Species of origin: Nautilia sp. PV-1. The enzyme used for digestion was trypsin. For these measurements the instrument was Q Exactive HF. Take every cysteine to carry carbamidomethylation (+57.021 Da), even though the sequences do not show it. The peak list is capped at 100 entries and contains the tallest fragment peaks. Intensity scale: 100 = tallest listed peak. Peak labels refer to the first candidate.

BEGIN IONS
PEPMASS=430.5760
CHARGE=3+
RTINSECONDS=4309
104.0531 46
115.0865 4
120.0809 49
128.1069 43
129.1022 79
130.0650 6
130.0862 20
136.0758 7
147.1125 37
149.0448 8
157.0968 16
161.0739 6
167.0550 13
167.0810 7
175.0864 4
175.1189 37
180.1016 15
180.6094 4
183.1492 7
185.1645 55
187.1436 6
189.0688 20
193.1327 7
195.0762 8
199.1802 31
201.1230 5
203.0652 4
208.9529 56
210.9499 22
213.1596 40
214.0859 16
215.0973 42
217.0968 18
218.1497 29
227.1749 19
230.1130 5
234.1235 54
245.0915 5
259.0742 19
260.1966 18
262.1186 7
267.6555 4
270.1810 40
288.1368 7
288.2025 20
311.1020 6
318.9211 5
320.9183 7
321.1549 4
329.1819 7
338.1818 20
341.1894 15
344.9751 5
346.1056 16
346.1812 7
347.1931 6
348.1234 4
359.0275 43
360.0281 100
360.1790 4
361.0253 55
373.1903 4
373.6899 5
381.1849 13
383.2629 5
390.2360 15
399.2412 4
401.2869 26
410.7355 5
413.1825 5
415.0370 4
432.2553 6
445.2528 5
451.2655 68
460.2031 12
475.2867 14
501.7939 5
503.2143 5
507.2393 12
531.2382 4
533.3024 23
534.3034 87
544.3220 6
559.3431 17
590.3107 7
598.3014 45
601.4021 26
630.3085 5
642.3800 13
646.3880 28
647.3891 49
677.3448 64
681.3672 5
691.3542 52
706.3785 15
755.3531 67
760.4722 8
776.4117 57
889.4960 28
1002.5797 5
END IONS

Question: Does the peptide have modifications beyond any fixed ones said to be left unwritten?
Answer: Modifications to report: none.

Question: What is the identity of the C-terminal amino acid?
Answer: K, that is, lysine.

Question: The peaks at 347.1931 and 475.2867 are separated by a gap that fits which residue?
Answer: The residue mass of lysine (K) is 128.0950, which matches the gap of 128.0936.

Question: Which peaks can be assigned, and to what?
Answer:
147.1125 → y1 +K
218.1497 → y2 +A
347.1931 → y3 +E
475.2867 → y4 +K
590.3107 → y5 +D
677.3448 → y6 +S
776.4117 → y7 +V
889.4960 → y8 +L
445.2528 → y8++
1002.5797 → y9 +L
501.7939 → y9++
189.0688 → b2 +MG
288.1368 → b3 +V
129.1022 → y1-H2O
130.0862 → y1-NH3
201.1230 → y2-NH3
329.1819 → y3-H2O
161.0739 → a2
104.0531 → immonium M

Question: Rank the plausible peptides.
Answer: MGVLLVSDKEAK
Confidence in the match: firm, 99%